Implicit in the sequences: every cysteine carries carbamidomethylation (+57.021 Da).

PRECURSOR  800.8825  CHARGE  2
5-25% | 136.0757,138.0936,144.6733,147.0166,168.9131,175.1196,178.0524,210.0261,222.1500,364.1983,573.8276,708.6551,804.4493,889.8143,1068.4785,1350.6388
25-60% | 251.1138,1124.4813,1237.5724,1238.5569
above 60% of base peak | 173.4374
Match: [+42.0106]-AHLLGSQACMDSLR
ID confidence: fairly confident
Close rivals: n/a
Mods: acetylation on the N-terminus | Protein: Coiled-coil domain-containing protein 157 (Ccdc157, Q5SPX1) | Protein's organism: Mus musculus
Annotated peaks: 175.1196 -> y1 | 251.1138 -> b2 | 364.1983 -> b3 | 1124.4813 -> y10 | 1237.5724 -> y11 | 1350.6388 -> y12

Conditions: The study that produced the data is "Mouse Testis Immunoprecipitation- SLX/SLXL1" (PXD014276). The material is from Mus musculus. Immunoprecipitation of SLX/SLXL1 from mouse testis lysate followed by mass spectrometry. Testes from wild type, Slx knockout, Slxl1 knockout and double knockout males were compared to identify interacting proteins. Recorded for this sample: material: testis lysate; treatment: SLX/SLXL1 antibody immunoprecipitation. The protein sample was treated with trypsin for digestion. The method of fragmentation was HCD.